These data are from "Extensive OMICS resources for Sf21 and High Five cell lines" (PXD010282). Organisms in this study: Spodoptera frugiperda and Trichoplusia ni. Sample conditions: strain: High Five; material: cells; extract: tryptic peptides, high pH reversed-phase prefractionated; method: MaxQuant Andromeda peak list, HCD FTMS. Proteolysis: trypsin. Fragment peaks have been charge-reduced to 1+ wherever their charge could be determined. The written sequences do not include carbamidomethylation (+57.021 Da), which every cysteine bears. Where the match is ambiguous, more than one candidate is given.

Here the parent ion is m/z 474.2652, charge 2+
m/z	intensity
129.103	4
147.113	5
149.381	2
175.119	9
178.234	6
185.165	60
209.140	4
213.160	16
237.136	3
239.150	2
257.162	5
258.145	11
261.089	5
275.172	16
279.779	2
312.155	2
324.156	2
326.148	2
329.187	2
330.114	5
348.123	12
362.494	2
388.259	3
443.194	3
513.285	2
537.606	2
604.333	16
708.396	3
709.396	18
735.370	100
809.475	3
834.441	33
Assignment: IVMESIQK
Confidence in the match: very strong
PTMs: none
Elemental formula: C41H74N10O13S
Matched intensity: 80%
Bond coverage: 6 of 7
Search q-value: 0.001
Order not fixed by the main ion series: E4-S5
Fragment annotation: y1-H2O = 129.103, y1 = 147.113, a2 = 185.165, b2 = 213.160, y2-H2O = 257.162, y2-NH3 = 258.145, internal-ME = 261.089, y2 = 275.172, internal-MES-H2O = 330.114, internal-MES = 348.123, y3 = 388.259, y5 = 604.333, y6 = 735.370, y7 = 834.441